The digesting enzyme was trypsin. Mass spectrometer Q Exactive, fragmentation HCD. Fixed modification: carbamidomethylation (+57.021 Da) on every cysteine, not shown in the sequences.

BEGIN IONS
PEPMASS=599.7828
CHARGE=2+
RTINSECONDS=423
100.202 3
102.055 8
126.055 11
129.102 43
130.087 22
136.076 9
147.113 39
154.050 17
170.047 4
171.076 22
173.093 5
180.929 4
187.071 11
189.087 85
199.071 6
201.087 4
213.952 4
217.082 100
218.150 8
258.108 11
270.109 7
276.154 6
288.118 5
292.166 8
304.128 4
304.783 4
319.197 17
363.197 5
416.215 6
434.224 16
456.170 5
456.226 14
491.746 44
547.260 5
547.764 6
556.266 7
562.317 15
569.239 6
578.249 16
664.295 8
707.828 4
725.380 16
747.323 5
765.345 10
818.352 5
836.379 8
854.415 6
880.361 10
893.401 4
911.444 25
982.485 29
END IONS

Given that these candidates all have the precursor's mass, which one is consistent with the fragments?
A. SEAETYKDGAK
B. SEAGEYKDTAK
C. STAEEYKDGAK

B

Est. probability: 99%
What each peak is: imm. E 102.055 | y1-H2O 129.102 | y1-NH3 130.087 | imm. Y 136.076 | y1 147.113 | int(TA) 173.093 | int(GE) 187.071 | a2 189.087 | b2-H2O 199.071 | int(EA) 201.087 | b2 217.082 | y2 218.150 | int(EAG) 258.108 | b3-H2O 270.109 | b3 288.118 | int(YK) 292.166 | y3 319.197 | y6++ 363.197 | y4-H2O 416.215 | y4 434.224 | b5-H2O 456.170 | y8++ 456.226 | y9++ 491.746 | y10-H2O++ 547.260 | y10-H2O++ 13C 547.764 | y10++ 556.266 | y5 562.317 | y6 725.380 | b7-H2O 747.323 | b7 765.345 | y7 854.415 | b8 880.361 | y8 911.444 | y9 982.485